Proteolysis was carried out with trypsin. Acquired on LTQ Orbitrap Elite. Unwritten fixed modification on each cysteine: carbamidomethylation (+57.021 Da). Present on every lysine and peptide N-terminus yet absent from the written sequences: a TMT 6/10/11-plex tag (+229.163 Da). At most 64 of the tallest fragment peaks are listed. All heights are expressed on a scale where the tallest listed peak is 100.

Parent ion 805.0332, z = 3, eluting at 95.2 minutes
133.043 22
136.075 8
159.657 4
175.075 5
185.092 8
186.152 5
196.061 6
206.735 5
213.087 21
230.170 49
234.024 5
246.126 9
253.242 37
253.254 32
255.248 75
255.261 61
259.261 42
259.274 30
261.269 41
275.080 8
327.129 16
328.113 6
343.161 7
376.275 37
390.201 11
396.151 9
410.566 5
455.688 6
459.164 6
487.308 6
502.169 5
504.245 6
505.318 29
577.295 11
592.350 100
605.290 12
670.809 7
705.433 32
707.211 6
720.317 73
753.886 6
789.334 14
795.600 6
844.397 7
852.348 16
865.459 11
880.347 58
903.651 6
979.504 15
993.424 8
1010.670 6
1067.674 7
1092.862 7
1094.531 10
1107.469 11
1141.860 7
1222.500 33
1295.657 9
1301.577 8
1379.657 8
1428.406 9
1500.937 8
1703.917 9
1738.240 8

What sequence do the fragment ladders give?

The neutral mass of the precursor (m/z 805.0332, 3+) is 2412.078 Da.

y series, reading in from the C-terminus, initial value water plus a proton (19.018):
y1 376.275: +357.257 = K(+229.16)
y2 505.318: +129.043 = E
y3 592.350: +87.032 = S
y4 705.433: +113.083 = L/I
y5 865.459: +160.026 = C(+57.02)
y6 979.504: +114.045 = N
y7 1094.531: +115.027 = D
End of the y ladder to MH+: 1318.55 = a gap (residues unknown)

b ladder, starting at 1.007 for a proton, read from the N-terminus:
b1 390.201: +389.194 = C(+57.02) with the terminal +229.16
b2 504.245: +114.044 = N
b3 605.290: +101.045 = T
b4 720.317: +115.027 = D
b5 880.347: +160.030 = C(+57.02)
b6 993.424: +113.077 = L/I
b7 1107.469: +114.045 = N
b8 1222.500: +115.031 = D

From b 1222.500, y 1094.531 and the neutral mass: 97.06 = P

The peptide comes out as CNTDCLNDPDNCISEK, calculated mass 2412.076 Da. Note that the steps do not separate L from I.

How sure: almost certain
Annotated peaks:
133.04: imm C(cam)
185.09: int(DP-CO)
213.09: int(DP)
230.17: tag ion
275.08: int(NC)
327.13: int(NDP)
328.11: int(DPD)
343.16: int(LND)
376.28: y(1)
390.20: b(1)
487.31: y(2)-H2O
504.25: b(2)
505.32: y(2)
577.30: a(3)
592.35: y(3)
605.29: b(3)
705.43: y(4)
720.32: b(4)
852.35: a(5)
865.46: y(5)
880.35: b(5)
979.50: y(6)
993.42: b(6)
1094.53: y(7)
1107.47: b(7)
1222.50: b(8)